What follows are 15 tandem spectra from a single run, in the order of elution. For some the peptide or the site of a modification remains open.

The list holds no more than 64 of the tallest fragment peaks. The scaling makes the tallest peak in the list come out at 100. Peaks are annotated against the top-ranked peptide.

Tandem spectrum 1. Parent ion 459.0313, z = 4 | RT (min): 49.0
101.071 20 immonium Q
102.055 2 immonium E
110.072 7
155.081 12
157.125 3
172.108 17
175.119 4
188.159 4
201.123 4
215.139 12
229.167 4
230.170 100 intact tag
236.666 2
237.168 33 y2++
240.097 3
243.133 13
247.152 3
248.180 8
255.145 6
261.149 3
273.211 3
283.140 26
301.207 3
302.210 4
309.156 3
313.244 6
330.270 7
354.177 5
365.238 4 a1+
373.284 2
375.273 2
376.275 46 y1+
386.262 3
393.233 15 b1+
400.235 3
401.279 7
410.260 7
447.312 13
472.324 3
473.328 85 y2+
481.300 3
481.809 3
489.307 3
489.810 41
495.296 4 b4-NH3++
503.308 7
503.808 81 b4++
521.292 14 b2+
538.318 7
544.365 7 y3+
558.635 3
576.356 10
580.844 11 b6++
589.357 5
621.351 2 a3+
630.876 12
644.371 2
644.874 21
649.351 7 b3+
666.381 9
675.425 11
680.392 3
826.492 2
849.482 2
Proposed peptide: (tmt)-YQQK(tmt)PGEAPK(tmt) - highly likely
Mods: a TMT 6/10/11-plex tag on the N-terminus, a TMT 6/10/11-plex tag on K4 and a TMT 6/10/11-plex tag on K10; Calculated mass: 1832.0765 Da; Precursor mass error: +10.7 ppm; Residues the ladder does not order: P5-G6

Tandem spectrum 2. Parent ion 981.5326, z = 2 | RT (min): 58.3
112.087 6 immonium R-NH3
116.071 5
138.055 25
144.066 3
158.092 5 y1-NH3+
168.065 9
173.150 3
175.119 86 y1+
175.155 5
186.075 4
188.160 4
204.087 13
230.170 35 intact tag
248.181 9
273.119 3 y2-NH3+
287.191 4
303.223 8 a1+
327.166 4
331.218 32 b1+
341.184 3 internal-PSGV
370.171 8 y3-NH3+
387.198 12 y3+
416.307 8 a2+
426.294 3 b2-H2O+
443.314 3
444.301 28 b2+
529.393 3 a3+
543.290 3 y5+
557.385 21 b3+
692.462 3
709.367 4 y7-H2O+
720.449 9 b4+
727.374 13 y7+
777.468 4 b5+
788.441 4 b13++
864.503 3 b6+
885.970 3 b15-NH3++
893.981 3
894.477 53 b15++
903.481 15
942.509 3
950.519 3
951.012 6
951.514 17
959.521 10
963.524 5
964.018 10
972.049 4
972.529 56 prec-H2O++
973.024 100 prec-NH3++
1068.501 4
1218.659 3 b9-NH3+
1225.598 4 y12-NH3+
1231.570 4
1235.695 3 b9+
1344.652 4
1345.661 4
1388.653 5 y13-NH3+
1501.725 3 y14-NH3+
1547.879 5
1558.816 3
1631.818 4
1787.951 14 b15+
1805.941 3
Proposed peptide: (tmt)-TIIYGSTNRPSGVPDR - more likely than not

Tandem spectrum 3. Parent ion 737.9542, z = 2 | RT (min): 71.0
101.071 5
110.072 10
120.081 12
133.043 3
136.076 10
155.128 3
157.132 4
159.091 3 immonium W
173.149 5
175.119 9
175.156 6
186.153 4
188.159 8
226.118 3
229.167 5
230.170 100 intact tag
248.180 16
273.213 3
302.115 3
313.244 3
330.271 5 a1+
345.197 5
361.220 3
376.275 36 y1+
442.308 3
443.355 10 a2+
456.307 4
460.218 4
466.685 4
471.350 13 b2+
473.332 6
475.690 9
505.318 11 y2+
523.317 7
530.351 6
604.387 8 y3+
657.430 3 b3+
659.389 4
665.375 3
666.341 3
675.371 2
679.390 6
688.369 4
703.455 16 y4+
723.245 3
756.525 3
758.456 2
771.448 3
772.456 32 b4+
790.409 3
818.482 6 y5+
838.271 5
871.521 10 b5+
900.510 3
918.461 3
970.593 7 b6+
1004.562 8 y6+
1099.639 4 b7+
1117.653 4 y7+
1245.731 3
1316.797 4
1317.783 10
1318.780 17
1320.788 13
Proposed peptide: K(tmt)IWDVVEK(tmt) - highly likely; (tmt)-KIWDVVEK(tmt) - less likely
The peaks do not settle the modification site.
Mods: a TMT 6/10/11-plex tag on K1 and a TMT 6/10/11-plex tag on K8; Calculated mass: 1473.8961 Da; Precursor mass error: -1.5 ppm; Residues the ladder does not order: none

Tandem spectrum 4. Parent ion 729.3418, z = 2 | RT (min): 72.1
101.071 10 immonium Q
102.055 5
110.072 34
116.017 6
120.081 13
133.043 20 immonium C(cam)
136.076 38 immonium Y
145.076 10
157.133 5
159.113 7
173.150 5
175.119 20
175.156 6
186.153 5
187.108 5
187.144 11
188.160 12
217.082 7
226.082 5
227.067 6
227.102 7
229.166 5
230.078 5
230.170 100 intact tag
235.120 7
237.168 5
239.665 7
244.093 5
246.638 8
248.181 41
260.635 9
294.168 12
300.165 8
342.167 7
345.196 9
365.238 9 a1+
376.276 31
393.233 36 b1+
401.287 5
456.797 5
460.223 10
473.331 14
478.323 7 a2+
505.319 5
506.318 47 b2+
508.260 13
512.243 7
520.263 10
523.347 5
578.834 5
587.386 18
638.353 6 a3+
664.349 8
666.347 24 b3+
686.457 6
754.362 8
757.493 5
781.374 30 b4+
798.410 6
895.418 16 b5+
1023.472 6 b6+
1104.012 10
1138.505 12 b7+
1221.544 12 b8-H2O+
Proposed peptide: (tmt)-YIC(cam)DNQDTIS - almost certain
Mods: a TMT 6/10/11-plex tag on the N-terminus and carbamidomethylation on C3; Calculated mass: 1456.6707 Da; Precursor mass error: -1.1 ppm; Residues the ladder does not order: T8-S10

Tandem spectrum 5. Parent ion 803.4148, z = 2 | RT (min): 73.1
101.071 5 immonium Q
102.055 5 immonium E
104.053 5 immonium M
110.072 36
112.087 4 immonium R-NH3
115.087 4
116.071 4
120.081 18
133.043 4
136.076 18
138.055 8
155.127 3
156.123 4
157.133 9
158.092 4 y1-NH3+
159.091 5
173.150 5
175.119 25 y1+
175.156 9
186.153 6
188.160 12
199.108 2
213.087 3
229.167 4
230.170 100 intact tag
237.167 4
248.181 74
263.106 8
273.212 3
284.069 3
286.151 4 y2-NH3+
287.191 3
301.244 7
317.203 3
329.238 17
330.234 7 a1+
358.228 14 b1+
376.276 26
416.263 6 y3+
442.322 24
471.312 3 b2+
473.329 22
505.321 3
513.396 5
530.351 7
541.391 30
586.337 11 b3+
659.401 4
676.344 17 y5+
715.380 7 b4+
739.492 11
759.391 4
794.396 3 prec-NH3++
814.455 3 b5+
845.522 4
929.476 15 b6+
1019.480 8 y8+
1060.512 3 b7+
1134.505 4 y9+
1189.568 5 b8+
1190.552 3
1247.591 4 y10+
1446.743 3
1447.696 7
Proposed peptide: (tmt)-QIDEVDMELQR picked at isotope +1 - almost certain
Mods: a TMT 6/10/11-plex tag on the N-terminus; Calculated mass: 1603.8079 Da; Residues the ladder does not order: L9-Q10

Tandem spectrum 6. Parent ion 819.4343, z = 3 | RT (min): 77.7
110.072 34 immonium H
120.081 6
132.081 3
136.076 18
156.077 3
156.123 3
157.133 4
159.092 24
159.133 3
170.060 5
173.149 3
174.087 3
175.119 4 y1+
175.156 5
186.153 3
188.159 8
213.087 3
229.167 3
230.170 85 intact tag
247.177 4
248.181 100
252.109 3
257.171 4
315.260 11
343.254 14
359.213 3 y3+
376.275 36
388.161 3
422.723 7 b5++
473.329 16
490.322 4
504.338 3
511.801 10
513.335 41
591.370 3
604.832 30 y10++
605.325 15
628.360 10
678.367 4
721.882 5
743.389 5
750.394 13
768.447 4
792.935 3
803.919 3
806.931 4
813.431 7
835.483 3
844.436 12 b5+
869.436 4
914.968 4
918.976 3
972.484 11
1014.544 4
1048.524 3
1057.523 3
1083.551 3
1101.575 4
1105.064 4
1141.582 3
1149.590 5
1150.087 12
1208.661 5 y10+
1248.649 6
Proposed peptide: (tmt)-HHPENMGGRPREDRVPPSR picked at isotope +3 - less likely

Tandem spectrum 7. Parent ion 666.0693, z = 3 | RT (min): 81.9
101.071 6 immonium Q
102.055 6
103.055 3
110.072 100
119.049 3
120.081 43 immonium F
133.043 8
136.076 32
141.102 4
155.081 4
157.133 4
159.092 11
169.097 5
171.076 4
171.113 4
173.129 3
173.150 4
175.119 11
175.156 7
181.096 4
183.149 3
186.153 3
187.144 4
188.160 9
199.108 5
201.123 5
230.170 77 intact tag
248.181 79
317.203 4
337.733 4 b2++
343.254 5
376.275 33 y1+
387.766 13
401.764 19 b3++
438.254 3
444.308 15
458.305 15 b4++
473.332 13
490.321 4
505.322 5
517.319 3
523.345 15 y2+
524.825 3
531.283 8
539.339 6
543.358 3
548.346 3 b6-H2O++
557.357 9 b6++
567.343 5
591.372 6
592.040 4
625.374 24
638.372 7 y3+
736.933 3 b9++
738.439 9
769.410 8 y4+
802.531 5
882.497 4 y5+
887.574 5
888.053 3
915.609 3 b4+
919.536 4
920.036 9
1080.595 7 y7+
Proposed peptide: (tmt)-K(tmt)SQLPTIMDFK(tmt) picked at isotope +1 - almost certain
Mods: a TMT 6/10/11-plex tag on the N-terminus, a TMT 6/10/11-plex tag on K1 and a TMT 6/10/11-plex tag on K11; Calculated mass: 1994.1843 Da; Residues the ladder does not order: K1-S2, P5-T6

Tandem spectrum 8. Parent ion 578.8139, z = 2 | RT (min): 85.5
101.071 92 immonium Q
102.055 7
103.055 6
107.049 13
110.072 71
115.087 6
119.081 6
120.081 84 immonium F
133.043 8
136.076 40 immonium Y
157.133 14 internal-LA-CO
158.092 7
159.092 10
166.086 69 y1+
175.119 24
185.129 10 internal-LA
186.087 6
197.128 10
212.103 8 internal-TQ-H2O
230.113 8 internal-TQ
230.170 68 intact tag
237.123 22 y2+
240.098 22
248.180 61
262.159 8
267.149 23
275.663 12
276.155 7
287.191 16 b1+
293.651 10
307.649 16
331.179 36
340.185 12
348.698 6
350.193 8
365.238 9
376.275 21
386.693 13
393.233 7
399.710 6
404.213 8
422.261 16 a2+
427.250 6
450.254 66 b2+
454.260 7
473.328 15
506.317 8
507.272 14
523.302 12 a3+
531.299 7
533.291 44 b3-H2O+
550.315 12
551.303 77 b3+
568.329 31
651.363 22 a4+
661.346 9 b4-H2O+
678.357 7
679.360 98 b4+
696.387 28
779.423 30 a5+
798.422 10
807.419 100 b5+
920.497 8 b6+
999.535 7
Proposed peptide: (tmt)-GYTQQLAF - almost certain
Mods: a TMT 6/10/11-plex tag on the N-terminus; Calculated mass: 1155.6127 Da; Precursor mass error: +0.5 ppm; Residues the ladder does not order: none

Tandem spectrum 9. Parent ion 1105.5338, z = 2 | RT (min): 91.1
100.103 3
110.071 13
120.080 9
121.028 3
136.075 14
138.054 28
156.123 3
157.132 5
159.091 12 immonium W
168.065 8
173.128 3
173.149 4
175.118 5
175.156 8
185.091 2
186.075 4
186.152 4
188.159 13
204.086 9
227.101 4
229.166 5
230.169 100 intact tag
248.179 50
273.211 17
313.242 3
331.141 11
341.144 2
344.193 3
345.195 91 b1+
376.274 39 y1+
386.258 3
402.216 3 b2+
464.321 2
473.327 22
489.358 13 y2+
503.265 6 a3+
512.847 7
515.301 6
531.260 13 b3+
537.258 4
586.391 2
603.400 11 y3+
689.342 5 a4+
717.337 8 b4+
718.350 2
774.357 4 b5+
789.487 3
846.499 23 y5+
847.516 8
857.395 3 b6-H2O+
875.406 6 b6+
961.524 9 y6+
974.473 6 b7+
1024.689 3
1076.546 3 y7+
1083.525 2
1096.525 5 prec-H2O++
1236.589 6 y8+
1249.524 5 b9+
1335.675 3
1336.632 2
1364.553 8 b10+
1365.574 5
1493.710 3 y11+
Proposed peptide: (tmt)-N(deam)GEWGTVC(cam)DDGWNLK(tmt) - almost certain
Mods: a TMT 6/10/11-plex tag on the N-terminus, deamidation on N1, carbamidomethylation on C8 and a TMT 6/10/11-plex tag on K15; Calculated mass: 2209.0516 Da; Precursor mass error: +0.7 ppm; Residues the ladder does not order: G11-W12

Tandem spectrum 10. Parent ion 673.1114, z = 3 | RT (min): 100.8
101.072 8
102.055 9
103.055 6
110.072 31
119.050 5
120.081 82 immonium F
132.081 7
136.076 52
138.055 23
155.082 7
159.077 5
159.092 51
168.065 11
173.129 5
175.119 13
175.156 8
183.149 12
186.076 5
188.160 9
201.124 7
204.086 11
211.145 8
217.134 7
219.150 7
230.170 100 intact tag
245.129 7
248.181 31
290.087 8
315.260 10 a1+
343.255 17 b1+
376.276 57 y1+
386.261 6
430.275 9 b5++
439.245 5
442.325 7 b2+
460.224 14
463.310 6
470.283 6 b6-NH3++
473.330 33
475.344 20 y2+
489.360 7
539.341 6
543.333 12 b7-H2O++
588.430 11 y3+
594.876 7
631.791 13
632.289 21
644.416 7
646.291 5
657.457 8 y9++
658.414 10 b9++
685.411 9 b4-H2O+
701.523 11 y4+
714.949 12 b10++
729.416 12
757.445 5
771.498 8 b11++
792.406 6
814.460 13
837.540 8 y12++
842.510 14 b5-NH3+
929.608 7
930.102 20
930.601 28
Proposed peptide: (tmt)-IVFNRPFLVLIVK(tmt) picked at isotope +1 - almost certain
Mods: a TMT 6/10/11-plex tag on the N-terminus and a TMT 6/10/11-plex tag on K13; Calculated mass: 2015.3065 Da; Residues the ladder does not order: F3-N4, P6-V9

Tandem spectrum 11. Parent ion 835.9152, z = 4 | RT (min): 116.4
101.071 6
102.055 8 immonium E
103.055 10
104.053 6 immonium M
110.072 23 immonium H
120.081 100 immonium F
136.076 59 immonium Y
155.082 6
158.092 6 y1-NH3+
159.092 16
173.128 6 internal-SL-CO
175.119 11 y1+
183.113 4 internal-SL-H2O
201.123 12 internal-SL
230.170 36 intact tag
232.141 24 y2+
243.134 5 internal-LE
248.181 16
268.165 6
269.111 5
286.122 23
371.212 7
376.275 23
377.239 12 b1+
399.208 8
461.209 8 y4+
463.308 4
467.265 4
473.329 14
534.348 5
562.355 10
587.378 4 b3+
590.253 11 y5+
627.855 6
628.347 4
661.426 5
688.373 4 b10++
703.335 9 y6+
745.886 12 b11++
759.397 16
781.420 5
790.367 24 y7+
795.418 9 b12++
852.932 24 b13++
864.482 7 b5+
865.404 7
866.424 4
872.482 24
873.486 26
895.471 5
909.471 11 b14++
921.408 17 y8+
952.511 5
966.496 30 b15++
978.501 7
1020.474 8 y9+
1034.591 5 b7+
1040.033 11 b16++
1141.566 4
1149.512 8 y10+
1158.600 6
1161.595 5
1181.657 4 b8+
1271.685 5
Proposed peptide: (tmt)-FPLYNLGFGHDVDLNFLEVMSLENN(deam)GR - highly likely
Mods: a TMT 6/10/11-plex tag on the N-terminus and deamidation on N25; Calculated mass: 3339.6437 Da; Precursor mass error: -3.6 ppm; Residues the ladder does not order: P2-L3, Y4-N5, L6-G7, G9-H10, N24-N25

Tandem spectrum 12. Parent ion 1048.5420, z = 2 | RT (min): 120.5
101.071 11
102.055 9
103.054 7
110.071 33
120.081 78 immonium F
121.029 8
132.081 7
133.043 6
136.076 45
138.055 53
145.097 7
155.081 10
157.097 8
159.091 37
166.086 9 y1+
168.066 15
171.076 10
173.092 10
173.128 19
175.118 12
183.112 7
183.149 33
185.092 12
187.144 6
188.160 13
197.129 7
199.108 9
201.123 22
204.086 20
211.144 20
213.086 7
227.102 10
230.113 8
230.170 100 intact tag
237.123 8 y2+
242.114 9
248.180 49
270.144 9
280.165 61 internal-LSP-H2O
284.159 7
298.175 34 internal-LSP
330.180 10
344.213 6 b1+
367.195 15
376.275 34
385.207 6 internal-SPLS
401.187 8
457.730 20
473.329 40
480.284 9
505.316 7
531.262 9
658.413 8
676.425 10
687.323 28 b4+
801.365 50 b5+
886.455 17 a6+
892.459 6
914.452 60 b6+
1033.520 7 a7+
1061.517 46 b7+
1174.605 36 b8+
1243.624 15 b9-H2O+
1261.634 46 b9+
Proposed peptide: (tmt)-NNNDNIFLSPLSISTAF - almost certain
Mods: a TMT 6/10/11-plex tag on the N-terminus; Calculated mass: 2095.0789 Da; Precursor mass error: -4.5 ppm; Residues the ladder does not order: N2-D4, P10-T15

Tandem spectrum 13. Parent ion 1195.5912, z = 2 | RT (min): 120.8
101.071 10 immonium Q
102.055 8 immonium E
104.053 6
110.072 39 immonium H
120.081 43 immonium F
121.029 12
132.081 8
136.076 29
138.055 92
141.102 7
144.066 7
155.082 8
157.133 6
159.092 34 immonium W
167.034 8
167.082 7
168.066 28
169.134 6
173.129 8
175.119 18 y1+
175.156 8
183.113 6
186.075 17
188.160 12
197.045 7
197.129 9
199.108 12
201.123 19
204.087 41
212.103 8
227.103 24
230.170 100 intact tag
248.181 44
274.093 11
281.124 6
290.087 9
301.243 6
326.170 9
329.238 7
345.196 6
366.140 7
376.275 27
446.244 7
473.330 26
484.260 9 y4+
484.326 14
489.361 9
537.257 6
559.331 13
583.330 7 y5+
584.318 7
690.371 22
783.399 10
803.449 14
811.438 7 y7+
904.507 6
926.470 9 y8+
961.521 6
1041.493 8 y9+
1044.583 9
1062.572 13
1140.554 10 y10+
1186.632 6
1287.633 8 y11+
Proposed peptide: (tmt)-PEVQFSWFVDDVEVHTAR - more likely than not

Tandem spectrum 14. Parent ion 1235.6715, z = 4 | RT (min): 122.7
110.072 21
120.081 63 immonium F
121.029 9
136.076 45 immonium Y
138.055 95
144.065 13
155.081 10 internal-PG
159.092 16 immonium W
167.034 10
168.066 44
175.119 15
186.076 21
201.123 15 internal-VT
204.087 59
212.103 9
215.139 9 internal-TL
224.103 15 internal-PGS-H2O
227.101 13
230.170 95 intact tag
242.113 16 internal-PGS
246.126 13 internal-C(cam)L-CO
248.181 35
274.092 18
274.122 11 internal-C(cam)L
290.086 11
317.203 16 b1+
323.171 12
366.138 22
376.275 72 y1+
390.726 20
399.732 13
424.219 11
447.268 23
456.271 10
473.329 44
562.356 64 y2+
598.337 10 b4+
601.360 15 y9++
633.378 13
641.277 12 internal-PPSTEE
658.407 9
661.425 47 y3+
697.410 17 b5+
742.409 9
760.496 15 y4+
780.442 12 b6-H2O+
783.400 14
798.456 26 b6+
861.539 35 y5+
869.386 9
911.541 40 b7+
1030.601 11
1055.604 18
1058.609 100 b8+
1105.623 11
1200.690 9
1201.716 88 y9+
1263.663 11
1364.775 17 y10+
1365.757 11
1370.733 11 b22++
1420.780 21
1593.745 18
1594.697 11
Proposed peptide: (tmt)-SPPSVTLFPPSTEELN(deam)GNK(tmt)ATLVC(cam)LISDFYPGSVTVVWK(tmt) picked at isotope +1 - about even; (tmt)-SPPSVTLFPPSTEELNGNK(tmt)ATLVC(cam)LISDFYPGSVTVVWK(tmt) picked at isotope +2 - less likely; (tmt)-SPPSVTLFPPSTEELNGN(deam)K(tmt)ATLVC(cam)LISDFYPGSVTVVWK(tmt) picked at isotope +1 - less likely
Deamidation and a 13C precursor both add about 1 Da.

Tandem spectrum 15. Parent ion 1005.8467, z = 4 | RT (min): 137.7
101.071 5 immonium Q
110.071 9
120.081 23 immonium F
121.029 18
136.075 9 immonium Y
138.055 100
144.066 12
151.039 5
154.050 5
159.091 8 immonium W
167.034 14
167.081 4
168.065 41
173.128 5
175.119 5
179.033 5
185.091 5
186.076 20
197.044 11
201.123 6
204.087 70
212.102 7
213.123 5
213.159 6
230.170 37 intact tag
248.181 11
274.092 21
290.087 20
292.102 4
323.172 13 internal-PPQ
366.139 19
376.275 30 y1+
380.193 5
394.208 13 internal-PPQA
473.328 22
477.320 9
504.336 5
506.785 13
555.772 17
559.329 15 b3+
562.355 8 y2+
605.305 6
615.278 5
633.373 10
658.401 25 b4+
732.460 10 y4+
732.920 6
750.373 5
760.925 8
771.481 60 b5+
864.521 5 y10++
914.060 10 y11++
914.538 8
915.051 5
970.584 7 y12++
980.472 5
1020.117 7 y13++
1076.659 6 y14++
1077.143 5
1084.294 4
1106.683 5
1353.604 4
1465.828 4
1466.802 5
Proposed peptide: (tmt)-ITDVIPPQAINEFTVLVLVNTIYFK(tmt)GLWK(tmt) picked at isotope +1 - highly likely
Mods: a TMT 6/10/11-plex tag on the N-terminus, a TMT 6/10/11-plex tag on K25 and a TMT 6/10/11-plex tag on K29; Calculated mass: 4018.3520 Da; Residues the ladder does not order: I1-D3, P6-V15, N20-K25, G26-L27

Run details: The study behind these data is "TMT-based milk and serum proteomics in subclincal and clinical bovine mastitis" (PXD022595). This one is from Bos taurus. Naturally occurring bovine mastitis was studied by quantifying milk and serum proteome changes in healthy cows, cows with subclinical mastitis and cows with clinical mastitis. Samples from individual cows were TMT sixplex labelled together with a pooled internal standard and analysed by shotgun LC-MS/MS; these runs are the serum sets. Digest: trypsin. Source instrument: Q Exactive.